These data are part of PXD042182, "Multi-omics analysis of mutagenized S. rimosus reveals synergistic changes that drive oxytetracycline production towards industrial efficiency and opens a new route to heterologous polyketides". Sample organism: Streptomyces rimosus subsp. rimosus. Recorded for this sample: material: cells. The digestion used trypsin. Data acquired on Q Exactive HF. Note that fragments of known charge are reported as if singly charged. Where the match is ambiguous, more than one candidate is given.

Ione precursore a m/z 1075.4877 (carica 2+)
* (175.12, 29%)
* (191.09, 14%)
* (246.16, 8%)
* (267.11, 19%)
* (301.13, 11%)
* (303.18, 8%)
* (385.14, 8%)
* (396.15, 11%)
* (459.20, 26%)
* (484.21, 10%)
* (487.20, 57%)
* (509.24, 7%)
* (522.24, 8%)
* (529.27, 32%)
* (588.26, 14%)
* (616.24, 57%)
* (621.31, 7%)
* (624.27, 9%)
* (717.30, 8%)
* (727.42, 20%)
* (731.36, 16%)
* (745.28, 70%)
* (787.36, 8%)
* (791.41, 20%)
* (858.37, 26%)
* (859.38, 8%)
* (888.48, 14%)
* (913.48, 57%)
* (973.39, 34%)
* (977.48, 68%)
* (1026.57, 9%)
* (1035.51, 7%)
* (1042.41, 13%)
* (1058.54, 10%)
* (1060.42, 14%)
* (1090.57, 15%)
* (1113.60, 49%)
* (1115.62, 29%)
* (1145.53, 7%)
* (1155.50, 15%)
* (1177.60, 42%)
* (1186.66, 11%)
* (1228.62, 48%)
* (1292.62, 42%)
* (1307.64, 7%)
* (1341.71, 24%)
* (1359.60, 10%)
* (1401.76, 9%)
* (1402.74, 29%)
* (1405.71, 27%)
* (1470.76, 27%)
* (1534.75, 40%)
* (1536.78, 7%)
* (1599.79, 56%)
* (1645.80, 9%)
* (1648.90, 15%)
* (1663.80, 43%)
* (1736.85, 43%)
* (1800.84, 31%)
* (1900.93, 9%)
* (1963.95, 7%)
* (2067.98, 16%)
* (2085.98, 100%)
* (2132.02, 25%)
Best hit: DAYHEELDSIGEGLVEM[Oxidation]AR (99%)
Modifications: oxidation on M17
Chemical formula: C90H140N24O35S
Explained intensity: 70%
Cleavages seen: 13 of 18
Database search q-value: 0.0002
From protein: Phosphate-specific transport system accessory protein PhoU (SRIMR7_16395, A0ABY3Z0C0)
Residues: 3-21
Order not fixed by the main ion series: D1-Y3, G11-E12, G13-L14, E16-M17
Ions assigned: y1 = 175.12; y2 = 246.16; HE internal = 267.11; YH internal = 301.13; HEE internal = 396.15; a4 = 459.20; b4 = 487.20; y4 = 522.24; b5 = 616.24; y5 = 621.31; y7-CH4SO = 727.42; b6 = 745.28; y7 = 791.41; b7 = 858.37; y9-CH4SO = 913.48; b8 = 973.39; y9 = 977.48; y10-CH4SO = 1026.57; b9-H2O = 1042.41; b9 = 1060.42; y10 = 1090.57; y11-CH4SO = 1113.60; b10-H2O = 1155.50; y11 = 1177.60; y12-CH4SO = 1228.62; y12 = 1292.62; y13-CH4SO = 1341.71; y13 = 1405.71; y14-CH4SO = 1470.76; y14 = 1534.75; y15-CH4SO = 1599.79; y15-H2O = 1645.80; y15 = 1663.80; y16-CH4SO = 1736.85; y16 = 1800.84